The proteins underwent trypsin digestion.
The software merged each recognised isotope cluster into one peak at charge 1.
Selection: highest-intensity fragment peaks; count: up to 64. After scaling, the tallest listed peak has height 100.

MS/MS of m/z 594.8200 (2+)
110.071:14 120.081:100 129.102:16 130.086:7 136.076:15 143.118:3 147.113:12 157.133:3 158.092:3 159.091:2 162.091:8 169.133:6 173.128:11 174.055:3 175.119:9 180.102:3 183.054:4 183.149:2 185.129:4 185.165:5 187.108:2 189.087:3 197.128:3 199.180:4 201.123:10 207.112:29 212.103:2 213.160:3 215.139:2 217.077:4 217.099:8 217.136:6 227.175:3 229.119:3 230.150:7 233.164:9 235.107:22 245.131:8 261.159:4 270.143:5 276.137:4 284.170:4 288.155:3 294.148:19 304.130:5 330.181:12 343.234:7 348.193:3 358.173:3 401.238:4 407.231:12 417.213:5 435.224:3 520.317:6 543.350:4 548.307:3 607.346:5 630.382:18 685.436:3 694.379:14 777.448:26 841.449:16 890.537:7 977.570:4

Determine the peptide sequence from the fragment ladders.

From precursor m/z 594.8200 and charge 2+, the neutral mass comes to 1187.625 Da.

y ladder (C-terminus first), start = water + proton (19.018):
y1 147.113: +128.095 = K
y2 294.148: +147.035 = M(+15.99)
y3 407.231: +113.083 = L/I
y4 520.317: +113.086 = L/I
y5 607.346: +87.029 = S
y6 694.379: +87.033 = S
y7 841.449: +147.070 = F
Difference between MH+ and the last y ion: 347.18 = a gap (residues unknown)

From the N-terminus, the b series, with one proton (1.007) as its origin:
b2 235.107: +234.100 = maybe A + Y, or F + S, or H + P; order not shown
b3 348.193: +113.086 = L/I

Reading, N- to C-terminus: [gap 234.100]LFSSLLM(+15.99)K (unresolved stretches are given as masses). Each L may be isoleucine.

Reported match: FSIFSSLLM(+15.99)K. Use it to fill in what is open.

Gap 234.100 -> FS (234.100)
Calculated mass 1187.626 Da; observed 1187.625 Da.

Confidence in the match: 99%
Interpreted peaks:
mz,ion
120.081,F immonium
129.102,y1-H2O
130.086,y1-NH3
147.113,y1
173.128,int(SI-CO)
199.180,int(LL-CO)
201.123,int(SI)
207.112,a2
217.099,b2-H2O
227.175,int(LL)
230.150,y2-CH4SO
233.164,int(IF-CO)
235.107,b2
261.159,int(IF)
270.143,int(SSL-H2O)
276.137,y2-H2O
288.155,int(SSL)
294.148,y2
330.181,b3-H2O
343.234,y3-CH4SO
348.193,b3
401.238,int(SSLL)
407.231,y3
435.224,int(SIFS)
520.317,y4
543.350,y5-CH4SO
607.346,y5
630.382,y6-CH4SO
694.379,y6
777.448,y7-CH4SO
841.449,y7
890.537,y8-CH4SO
977.570,y9-CH4SO